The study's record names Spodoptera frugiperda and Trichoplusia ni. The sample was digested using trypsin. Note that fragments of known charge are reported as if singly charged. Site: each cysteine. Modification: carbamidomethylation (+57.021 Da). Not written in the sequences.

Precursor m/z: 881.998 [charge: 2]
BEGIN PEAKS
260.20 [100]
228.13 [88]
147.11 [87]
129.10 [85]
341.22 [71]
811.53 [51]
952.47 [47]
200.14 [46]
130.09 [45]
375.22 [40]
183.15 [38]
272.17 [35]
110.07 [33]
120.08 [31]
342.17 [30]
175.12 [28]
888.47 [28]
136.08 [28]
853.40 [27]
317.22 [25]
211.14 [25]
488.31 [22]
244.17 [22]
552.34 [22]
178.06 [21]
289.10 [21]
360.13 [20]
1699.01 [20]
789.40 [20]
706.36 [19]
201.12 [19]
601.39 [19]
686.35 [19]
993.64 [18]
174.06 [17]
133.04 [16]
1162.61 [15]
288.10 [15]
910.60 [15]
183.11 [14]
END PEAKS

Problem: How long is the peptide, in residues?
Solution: Residues: 15.

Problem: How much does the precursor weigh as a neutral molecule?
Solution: 1761.981 Da, obtained as 2 × (m/z − 1.00728).

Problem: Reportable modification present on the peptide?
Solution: Yes, record oxidation on M7.

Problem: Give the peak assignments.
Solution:
110.07: immonium H
129.10: y1-H2O
130.09: y1-NH3
147.11: y1
183.15: int PI-CO
200.14: a2
211.14: int PI
228.13: b2
260.20: y2
341.22: int LNI
375.22: y3
488.31: y4
552.34: int PILLD
601.39: y5
706.36: b6
789.40: b7-CH4SO
811.53: y7
853.40: b7
888.47: b8-CH4SO
910.60: y8
952.47: b8
993.64: y9-CH4SO
1162.61: b10

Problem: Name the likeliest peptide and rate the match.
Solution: NLNINHM(ox)VPILLDLK (prob. 0.99)